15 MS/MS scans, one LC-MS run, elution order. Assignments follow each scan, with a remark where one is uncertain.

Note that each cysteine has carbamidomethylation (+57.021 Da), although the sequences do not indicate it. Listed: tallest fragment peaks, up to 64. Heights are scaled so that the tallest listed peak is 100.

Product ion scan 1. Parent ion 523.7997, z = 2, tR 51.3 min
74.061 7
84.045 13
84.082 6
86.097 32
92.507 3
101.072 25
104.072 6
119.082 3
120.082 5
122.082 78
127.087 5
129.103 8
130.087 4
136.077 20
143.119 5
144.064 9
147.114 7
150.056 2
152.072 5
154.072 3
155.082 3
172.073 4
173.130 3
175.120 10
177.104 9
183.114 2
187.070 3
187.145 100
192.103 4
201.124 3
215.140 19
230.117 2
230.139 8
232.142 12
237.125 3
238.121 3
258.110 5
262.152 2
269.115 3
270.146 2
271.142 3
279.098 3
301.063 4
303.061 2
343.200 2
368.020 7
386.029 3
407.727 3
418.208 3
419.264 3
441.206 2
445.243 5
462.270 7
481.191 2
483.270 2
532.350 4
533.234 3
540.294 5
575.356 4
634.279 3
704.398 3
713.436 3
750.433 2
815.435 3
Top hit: TLQELSGK(carb)K (75%)
Peak labels:
* 187.145 = a2
* 86.097 = Imm-L/I
* 101.072 = Imm-Q
* 215.140 = b2
* 84.045 = Imm-E-H2O
* 129.103 = y1-H2O
* 462.270 = y4
* 74.061 = a1
* 147.114 = y1
* 84.082 = Imm-K-NH3
* 445.243 = y4-NH3
* 130.087 = y1-NH3
* 575.356 = y5
* 815.435 = y7-NH3
* 407.727 = y7-H2O++
* 704.398 = y6
* 343.200 = b3

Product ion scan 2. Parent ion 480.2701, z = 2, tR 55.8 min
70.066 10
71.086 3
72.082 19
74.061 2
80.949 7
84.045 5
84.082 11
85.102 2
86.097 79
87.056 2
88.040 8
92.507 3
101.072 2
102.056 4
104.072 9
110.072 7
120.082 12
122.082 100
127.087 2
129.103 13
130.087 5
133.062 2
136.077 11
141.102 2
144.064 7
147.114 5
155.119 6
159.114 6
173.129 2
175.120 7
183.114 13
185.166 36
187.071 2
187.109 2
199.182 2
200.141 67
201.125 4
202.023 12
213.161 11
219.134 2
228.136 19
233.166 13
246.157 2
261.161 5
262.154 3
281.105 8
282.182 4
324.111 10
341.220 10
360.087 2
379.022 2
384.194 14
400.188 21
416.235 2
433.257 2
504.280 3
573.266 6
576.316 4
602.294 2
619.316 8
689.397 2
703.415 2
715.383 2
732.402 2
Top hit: unknown

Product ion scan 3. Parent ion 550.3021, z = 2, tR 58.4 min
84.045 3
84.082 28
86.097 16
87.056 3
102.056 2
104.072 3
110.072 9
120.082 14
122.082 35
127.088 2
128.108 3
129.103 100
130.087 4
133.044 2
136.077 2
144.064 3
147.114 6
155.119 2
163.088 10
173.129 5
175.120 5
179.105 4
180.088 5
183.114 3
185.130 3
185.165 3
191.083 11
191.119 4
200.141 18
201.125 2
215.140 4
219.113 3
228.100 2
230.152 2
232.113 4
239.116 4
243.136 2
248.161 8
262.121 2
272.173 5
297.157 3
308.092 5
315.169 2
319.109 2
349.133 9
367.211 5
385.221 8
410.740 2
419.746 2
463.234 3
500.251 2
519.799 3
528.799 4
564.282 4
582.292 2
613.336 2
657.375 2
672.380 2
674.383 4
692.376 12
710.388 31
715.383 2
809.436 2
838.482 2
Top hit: (carb)-FAKPLDHTK (90%)
PTMs: carbamylation on the N-terminus; Theoretical neutral mass: 1098.5822 Da; Intensity explained: 62%; Order not fixed by the main ion series: none
Peak labels:
* 129.103 = y1-H2O
* 710.388 = y6
* 84.082 = Imm-K-NH3
* 86.097 = Imm-L/I
* 120.082 = Imm-F
* 692.376 = y6-H2O
* 191.083 = b1
* 163.088 = a1
* 110.072 = Imm-H
* 248.161 = y2
* 385.221 = y3
* 147.114 = y1
* 367.211 = y3-H2O
* 130.087 = y1-NH3
* 564.282 = int. PLDHT
* 463.234 = int. PLDH
* 715.383 = b6
* 419.746 = y7++
* 262.121 = b2
* 838.482 = y7
* 410.740 = y7-H2O++
* 500.251 = y4
* 613.336 = y5
* 230.152 = y2-H2O

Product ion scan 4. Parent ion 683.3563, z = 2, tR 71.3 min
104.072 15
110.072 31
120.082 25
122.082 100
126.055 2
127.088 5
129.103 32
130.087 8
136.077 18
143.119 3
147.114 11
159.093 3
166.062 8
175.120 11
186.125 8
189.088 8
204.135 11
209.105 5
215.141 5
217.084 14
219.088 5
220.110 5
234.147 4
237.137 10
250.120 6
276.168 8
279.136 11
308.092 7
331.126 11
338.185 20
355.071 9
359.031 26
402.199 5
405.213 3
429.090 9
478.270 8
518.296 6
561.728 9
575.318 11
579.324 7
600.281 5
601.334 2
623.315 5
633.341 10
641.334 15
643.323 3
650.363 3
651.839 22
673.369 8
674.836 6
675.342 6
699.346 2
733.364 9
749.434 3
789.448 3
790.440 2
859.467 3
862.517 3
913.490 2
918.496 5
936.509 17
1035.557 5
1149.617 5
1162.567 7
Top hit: SENVFRPFGQGK (99%)
PTMs: none; Theoretical neutral mass: 1364.6837 Da; Intensity explained: 33%; Order not fixed by the main ion series: S1-E2, P7-Q10
Peak labels:
* 129.103 = y1-H2O
* 120.082 = Imm-F
* 936.509 = y8
* 217.084 = b2
* 204.135 = y2
* 331.126 = b3
* 575.318 = y10++
* 147.114 = y1
* 633.341 = y6
* 733.364 = b6
* 130.087 = y1-NH3
* 186.125 = y2-H2O
* 189.088 = a2
* 1162.567 = b10
* 675.342 = precursor-NH3++ iso1
* 518.296 = y9++
* 674.836 = precursor-NH3++
* 1035.557 = y9
* 1149.617 = y10
* 789.448 = y7

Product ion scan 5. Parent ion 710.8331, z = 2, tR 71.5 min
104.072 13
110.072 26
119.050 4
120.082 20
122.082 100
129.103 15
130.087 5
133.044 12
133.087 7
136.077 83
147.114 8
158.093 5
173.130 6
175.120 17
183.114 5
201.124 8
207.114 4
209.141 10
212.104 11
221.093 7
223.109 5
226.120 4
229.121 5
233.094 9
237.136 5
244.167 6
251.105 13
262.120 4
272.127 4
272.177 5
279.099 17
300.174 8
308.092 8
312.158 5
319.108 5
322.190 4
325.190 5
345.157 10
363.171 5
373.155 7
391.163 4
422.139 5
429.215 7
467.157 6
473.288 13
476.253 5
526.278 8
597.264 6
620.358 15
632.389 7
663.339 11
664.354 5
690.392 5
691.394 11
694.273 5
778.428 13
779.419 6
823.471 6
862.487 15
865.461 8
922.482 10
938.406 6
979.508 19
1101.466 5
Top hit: YDYGGSSAFAQVR (75%)
Peak labels:
* 136.077 = Imm-Y
* 120.082 = Imm-F
* 979.508 = y10
* 279.099 = b2
* 175.120 = y1
* 620.358 = y5
* 473.288 = y4
* 251.105 = a2
* 778.428 = y7
* 691.394 = y6
* 922.482 = y9
* 865.461 = y8
* 158.093 = y1-NH3

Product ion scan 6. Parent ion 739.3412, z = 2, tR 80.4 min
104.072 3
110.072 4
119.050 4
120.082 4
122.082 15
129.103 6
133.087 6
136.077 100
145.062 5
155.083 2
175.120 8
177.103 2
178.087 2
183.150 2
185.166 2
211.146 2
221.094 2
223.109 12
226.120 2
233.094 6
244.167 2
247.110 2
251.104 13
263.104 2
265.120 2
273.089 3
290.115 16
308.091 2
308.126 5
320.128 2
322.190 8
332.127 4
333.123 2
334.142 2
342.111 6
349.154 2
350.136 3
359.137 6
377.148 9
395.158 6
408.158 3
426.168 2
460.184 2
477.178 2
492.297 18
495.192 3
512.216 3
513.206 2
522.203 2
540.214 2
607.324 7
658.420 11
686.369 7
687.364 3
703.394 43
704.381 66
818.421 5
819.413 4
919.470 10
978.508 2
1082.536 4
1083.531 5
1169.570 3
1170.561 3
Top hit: GSYSYTDPN(deam)GIFR (70%); or GSYSYTDPNGIFR isolated at M+1 (25%)
Either deamidation, or the instrument picked a heavier isotope.
Peak labels, assuming the first:
* 136.077 = Imm-Y
* 704.381 = y6
* 492.297 = y4
* 290.115 = b3-H2O
* 251.104 = int. SY
* 223.109 = int. SY-CO
* 377.148 = b4-H2O
* 175.120 = y1
* 322.190 = y2
* 607.324 = y5
* 233.094 = int. SY-H2O
* 395.158 = b4
* 1083.531 = y9
* 145.062 = b2
* 308.126 = b3
* 120.082 = Imm-F
* 819.413 = y7
* 1170.561 = y10
* 265.120 = int. YT
* 540.214 = b5-H2O
* 247.110 = int. YT-H2O

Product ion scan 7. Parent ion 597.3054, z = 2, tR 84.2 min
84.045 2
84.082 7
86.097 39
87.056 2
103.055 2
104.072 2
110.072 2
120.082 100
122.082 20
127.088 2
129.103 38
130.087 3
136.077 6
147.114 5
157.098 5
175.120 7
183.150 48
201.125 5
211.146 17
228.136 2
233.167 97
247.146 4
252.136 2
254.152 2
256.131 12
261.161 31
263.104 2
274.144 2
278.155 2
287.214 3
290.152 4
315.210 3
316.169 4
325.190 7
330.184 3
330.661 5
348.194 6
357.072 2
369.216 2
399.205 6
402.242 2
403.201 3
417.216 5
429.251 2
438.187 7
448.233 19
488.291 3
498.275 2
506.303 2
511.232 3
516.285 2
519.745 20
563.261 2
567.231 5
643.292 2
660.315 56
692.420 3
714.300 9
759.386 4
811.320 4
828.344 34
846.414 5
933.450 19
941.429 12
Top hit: FLSSVPN(deam)SWR (98%)
PTMs: deamidation on N7; Theoretical neutral mass: 1192.5877 Da; Intensity explained: 55%; Order not fixed by the main ion series: F1-L2, S8-W9
Peak labels:
* 120.082 = Imm-F
* 233.167 = a2
* 660.315 = y5
* 86.097 = Imm-L/I
* 261.161 = b2
* 933.450 = y8
* 448.233 = y3
* 175.120 = y1
* 348.194 = b3
* 330.661 = y5++
* 417.216 = b4-H2O
* 846.414 = y7
* 201.125 = int. LS
* 759.386 = y6
* 330.184 = b3-H2O
* 516.285 = b5-H2O
* 643.292 = y5-NH3
* 563.261 = y4

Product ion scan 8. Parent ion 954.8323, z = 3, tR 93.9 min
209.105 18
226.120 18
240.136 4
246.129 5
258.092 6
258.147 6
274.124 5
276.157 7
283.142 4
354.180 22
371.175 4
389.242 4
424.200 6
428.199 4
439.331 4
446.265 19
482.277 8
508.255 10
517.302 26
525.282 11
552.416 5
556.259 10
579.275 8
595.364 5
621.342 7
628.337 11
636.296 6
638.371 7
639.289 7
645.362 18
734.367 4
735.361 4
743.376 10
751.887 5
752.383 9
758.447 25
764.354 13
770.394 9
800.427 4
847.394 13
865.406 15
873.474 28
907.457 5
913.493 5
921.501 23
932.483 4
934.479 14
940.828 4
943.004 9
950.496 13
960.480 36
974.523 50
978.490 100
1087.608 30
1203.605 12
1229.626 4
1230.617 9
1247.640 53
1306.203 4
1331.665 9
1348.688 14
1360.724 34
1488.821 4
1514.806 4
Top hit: HAPCLGQTLPQQK(carb)LCLTDIQAGLEK (90%)
PTMs: carbamylation on K13; Theoretical neutral mass: 2861.4528 Da; Intensity explained: 82%; Order not fixed by the main ion series: H1-A2, P3-L5, P10-Q11, E24-K25
Peak labels:
* 978.490 = b9
* 1247.640 = y11
* 974.523 = y9
* 960.480 = b9-H2O
* 1360.724 = y12
* 1087.608 = y10
* 873.474 = y8
* 517.302 = y5
* 758.447 = y7
* 354.180 = int. PQQ
* 446.265 = y4
* 226.120 = int. PQ
* 645.362 = y6
* 209.105 = b2
* 865.406 = b8
* 764.354 = b7
* 950.496 = a9
* 847.394 = b8-H2O
* 1203.605 = b11
* 628.337 = y6-NH3
* 525.282 = int. PQQK(carb)
* 556.259 = int. PCLGQ
* 743.376 = b13-NH3++
* 1230.617 = y11-NH3
* 943.004 = y16++
* 1331.665 = b12
* 752.383 = b13++ iso1
* 579.275 = b5
* 276.157 = y2
* 638.371 = int. PQQK(carb)L
* 258.147 = y2-H2O
* 424.200 = b8-H2O++
* 258.092 = int. PC
* 636.296 = b6
* 246.129 = int. CL-CO
* 751.887 = b13++
* 274.124 = int. CL
* 389.242 = y3
* 1229.626 = y11-H2O
* 1514.806 = y13-NH3
* 428.199 = int. PCLG
* 371.175 = int. PCL

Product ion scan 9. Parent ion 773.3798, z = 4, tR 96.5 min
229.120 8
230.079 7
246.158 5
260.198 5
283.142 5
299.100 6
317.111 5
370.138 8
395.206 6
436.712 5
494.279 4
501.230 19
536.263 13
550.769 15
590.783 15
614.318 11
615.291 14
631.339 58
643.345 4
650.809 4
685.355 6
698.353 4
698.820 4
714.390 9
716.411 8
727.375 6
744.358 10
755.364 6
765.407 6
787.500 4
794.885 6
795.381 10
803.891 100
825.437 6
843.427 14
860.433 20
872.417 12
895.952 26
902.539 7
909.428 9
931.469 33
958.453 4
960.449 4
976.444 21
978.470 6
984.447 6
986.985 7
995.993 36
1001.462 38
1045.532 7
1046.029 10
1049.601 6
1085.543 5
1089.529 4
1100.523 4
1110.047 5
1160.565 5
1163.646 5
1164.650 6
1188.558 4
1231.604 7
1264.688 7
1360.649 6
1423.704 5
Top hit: (carb)-DASAKDLQEVEAALPITDRDYDHVYGR (75%)
Peak labels:
* 803.891 = y13++
* 631.339 = y5
* 1001.462 = b9
* 995.993 = y17++
* 931.469 = y16++
* 895.952 = y15++
* 860.433 = y14++
* 501.230 = b9++
* 590.783 = y9++
* 550.769 = b10++
* 615.291 = b11++
* 536.263 = y13+++
* 872.417 = b8
* 744.358 = b7
* 1046.029 = y18++ iso1
* 795.381 = y13-NH3++
* 909.428 = y7
* 229.120 = int. DL
* 370.138 = b4-H2O
* 230.079 = b2
* 986.985 = y17-H2O++
* 1045.532 = y18++
* 299.100 = b3-H2O
* 755.364 = y12++
* 395.206 = y3
* 794.885 = y13-H2O++
* 436.712 = b8++
* 317.111 = b3
* 1110.047 = y19++
* 698.353 = int. PITDRD
* 698.820 = y11++
* 1100.523 = b10
* 494.279 = y4
* 650.809 = b12++

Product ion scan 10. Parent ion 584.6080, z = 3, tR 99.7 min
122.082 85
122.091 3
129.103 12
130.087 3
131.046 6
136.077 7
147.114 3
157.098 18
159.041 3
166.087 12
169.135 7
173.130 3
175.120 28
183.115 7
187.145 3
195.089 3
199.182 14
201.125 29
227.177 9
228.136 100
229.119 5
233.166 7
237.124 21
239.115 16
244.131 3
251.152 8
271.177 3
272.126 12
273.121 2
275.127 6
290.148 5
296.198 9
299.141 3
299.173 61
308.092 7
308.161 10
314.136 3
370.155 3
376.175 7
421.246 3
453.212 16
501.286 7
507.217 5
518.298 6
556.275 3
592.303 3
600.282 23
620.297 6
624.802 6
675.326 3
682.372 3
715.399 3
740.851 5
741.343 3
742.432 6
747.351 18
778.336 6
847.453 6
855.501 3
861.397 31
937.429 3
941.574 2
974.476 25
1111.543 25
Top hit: (carb)-DLMTHHLNFFYDR (85%)
PTMs: carbamylation on the N-terminus; Theoretical neutral mass: 1750.7886 Da; Intensity explained: 32%; Order not fixed by the main ion series: none
Peak labels:
* 861.397 = y6
* 175.120 = y1
* 1111.543 = y8
* 974.476 = y7
* 600.282 = y4
* 747.351 = y5
* 453.212 = y3
* 272.126 = b2
* 136.077 = Imm-Y
* 376.175 = int. THH
* 778.336 = b6
* 131.046 = a1
* 624.802 = y9++
* 740.851 = y11++
* 507.217 = int. MTHH
* 290.148 = y2
* 556.275 = y8++
* 159.041 = b1
* 244.131 = a2
* 675.326 = y10++
* 370.155 = int. MTH
* 273.121 = y2-NH3

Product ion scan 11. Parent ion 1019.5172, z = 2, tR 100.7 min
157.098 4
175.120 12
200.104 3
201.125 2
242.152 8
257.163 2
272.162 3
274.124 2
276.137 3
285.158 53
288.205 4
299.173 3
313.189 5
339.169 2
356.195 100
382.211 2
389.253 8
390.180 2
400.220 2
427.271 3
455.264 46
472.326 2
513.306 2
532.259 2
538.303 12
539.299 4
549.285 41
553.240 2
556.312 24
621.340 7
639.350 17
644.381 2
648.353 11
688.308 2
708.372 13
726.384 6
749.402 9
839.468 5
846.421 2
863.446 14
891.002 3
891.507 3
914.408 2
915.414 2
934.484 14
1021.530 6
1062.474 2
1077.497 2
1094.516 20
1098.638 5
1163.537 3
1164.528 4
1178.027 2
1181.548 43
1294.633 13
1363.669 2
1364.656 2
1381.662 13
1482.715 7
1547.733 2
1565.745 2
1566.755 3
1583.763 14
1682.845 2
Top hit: (carb)-LQAVTTSLSCANTVCTLR (90%)
PTMs: carbamylation on the N-terminus; Theoretical neutral mass: 2036.9983 Da; Intensity explained: 86%; Order not fixed by the main ion series: none
Peak labels:
* 356.195 = b3
* 285.158 = b2
* 455.264 = b4
* 1181.548 = y10
* 549.285 = y4
* 556.312 = b5
* 1094.516 = y9
* 639.350 = b6-H2O
* 1583.763 = y14
* 934.484 = y8
* 863.446 = y7
* 1381.662 = y12
* 1294.633 = y11
* 175.120 = y1
* 538.303 = b5-H2O
* 648.353 = y5
* 749.402 = y6
* 389.253 = y3
* 1482.715 = y13
* 726.384 = b7-H2O
* 839.468 = b8-H2O
* 157.098 = b1
* 1164.528 = y10-NH3
* 288.205 = y2
* 1163.537 = y10-H2O
* 200.104 = int. QA
* 1566.755 = y14-H2O iso1
* 299.173 = int. QAV
* 427.271 = a4
* 272.162 = int. AVT
* 201.125 = int. VT
* 400.220 = int. QAVT
* 339.169 = b3-NH3
* 1565.745 = y14-H2O
* 846.421 = y7-NH3
* 532.259 = y4-NH3
* 257.163 = a2
* 1077.497 = y9-NH3
* 1682.845 = y15

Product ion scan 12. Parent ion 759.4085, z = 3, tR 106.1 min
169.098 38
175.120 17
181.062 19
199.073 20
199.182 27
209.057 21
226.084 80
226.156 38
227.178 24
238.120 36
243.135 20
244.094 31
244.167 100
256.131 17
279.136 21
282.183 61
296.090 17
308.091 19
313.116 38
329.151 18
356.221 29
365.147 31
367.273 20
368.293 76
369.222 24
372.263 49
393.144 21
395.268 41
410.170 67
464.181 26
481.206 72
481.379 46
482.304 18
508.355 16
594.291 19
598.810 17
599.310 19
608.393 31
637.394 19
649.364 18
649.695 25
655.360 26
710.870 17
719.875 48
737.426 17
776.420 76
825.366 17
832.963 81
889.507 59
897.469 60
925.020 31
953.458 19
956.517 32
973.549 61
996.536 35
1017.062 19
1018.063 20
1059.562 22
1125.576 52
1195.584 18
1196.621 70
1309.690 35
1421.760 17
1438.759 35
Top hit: ENSPALLLELAEVCEHVKPK (75%)
Peak labels:
* 244.167 = y2
* 832.963 = y14++
* 226.084 = b2-H2O
* 776.420 = y13++
* 481.206 = b5-H2O
* 1196.621 = y10
* 410.170 = b4-H2O
* 282.183 = int. PAL
* 973.549 = y17++
* 897.469 = y7
* 889.507 = y15++
* 1125.576 = y9
* 372.263 = y3
* 719.875 = y12++
* 395.268 = int. PALL
* 226.156 = y2-H2O
* 313.116 = b3-H2O
* 169.098 = int. PA
* 238.120 = int. SPA-H2O
* 1438.759 = y12
* 996.536 = y8
* 1309.690 = y11
* 608.393 = y5
* 925.020 = y16++
* 244.094 = b2
* 356.221 = int. LLE
* 199.182 = int. LL-CO
* 655.360 = y11++
* 649.695 = y17+++ iso1
* 227.178 = int. LL
* 369.222 = y6++
* 243.135 = int. LE
* 1017.062 = y18++
* 599.310 = y10++ iso1
* 637.394 = int. PALLLE
* 594.291 = b6-H2O
* 649.364 = y17+++
* 710.870 = y12-H2O++
* 737.426 = y6
* 256.131 = int. SPA
* 598.810 = y10++
* 508.355 = int. PALLL

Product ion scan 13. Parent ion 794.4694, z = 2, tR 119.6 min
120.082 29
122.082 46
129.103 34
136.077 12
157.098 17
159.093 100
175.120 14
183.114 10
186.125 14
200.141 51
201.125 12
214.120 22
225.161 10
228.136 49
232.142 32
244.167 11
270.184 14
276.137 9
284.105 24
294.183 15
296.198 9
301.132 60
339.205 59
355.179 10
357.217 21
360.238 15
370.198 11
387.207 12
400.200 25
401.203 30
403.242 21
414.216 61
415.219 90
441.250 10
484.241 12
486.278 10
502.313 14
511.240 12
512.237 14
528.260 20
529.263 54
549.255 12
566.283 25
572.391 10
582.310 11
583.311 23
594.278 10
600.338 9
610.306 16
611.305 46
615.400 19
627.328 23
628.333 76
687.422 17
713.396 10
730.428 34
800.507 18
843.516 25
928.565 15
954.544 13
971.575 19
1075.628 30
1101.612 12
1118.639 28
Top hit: GVLSIFQLDLVK(carb)GR (90%)
PTMs: carbamylation on K12; Theoretical neutral mass: 1586.9144 Da; Intensity explained: 26%; Order not fixed by the main ion series: G1-V2
Peak labels:
* 339.205 = b4-H2O
* 129.103 = a2
* 730.428 = y6
* 232.142 = y2
* 120.082 = Imm-F
* 1118.639 = y9
* 843.516 = y7
* 403.242 = y3
* 357.217 = b4
* 971.575 = y8
* 615.400 = y5
* 157.098 = b2
* 270.184 = b3
* 502.313 = y4
* 175.120 = y1
* 954.544 = y8-NH3
* 1101.612 = y9-NH3
* 713.396 = y6-NH3

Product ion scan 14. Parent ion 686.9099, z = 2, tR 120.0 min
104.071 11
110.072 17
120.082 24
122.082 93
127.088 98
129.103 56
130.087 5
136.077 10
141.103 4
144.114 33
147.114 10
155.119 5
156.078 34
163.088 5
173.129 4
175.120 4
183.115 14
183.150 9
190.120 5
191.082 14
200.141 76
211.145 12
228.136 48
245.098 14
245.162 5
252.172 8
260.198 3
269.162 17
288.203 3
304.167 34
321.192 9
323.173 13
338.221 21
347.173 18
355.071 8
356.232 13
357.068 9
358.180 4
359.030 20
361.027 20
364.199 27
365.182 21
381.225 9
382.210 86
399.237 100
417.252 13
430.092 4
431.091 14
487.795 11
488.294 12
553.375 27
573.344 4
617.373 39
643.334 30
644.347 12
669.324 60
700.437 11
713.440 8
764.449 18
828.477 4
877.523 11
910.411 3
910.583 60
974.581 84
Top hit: none found

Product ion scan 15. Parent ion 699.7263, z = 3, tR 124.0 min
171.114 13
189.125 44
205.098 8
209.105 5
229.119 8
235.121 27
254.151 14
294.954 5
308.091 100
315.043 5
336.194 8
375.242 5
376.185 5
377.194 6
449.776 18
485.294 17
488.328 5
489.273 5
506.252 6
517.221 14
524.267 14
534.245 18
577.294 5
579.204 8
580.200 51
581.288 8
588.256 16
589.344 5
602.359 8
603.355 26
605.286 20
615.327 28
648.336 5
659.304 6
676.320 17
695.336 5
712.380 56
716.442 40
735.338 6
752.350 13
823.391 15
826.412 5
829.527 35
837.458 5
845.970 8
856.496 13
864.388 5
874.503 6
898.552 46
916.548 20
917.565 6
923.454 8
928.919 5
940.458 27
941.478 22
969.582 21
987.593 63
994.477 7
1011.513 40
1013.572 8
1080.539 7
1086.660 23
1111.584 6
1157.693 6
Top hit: KVFLDLLSAVANNPHAAFGL (99%)
PTMs: none; Theoretical neutral mass: 2096.1419 Da; Intensity explained: 61%; Order not fixed by the main ion series: K1-F3, H15-A16, G19-L20
Peak labels:
* 987.593 = b9
* 712.380 = y7
* 898.552 = b8-H2O
* 189.125 = y2
* 1011.513 = y10
* 716.442 = b6
* 829.527 = b7
* 615.327 = y6
* 235.121 = int. PH
* 940.458 = y9
* 603.355 = b5
* 1086.660 = b10
* 969.582 = b9-H2O
* 916.548 = b8
* 449.776 = b8-H2O++
* 485.294 = b9-H2O++
* 524.267 = int. PHAAF
* 171.114 = y2-H2O
* 205.098 = int. FG
* 845.970 = b16++
* 229.119 = int. LD
* 336.194 = y3
* 923.454 = y9-NH3
* 581.288 = int. PHAAFG
* 994.477 = y10-NH3
* 377.194 = int. PHAA
* 1157.693 = b11
* 506.252 = y10++
* 489.273 = int. FLDL
* 375.242 = b3
* 826.412 = y8
* 837.458 = b16-NH3++
* 488.328 = b4
* 209.105 = int. HA

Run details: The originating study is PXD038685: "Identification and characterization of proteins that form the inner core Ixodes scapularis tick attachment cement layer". The study covers Ixodes scapularis and Oryctolagus cuniculus. Laser-captured cement from skin cryosections extracted in urea buffer, reduced (TCEP), alkylated (iodoacetamide), trypsin-digested in solution; nanoflow reversed-phase C18 LC-MS/MS on Easy NanoLC II with Q Exactive, searched against tick and rabbit proteins. Protein cleavage by trypsin. MS/MS acquired on Q Exactive HF.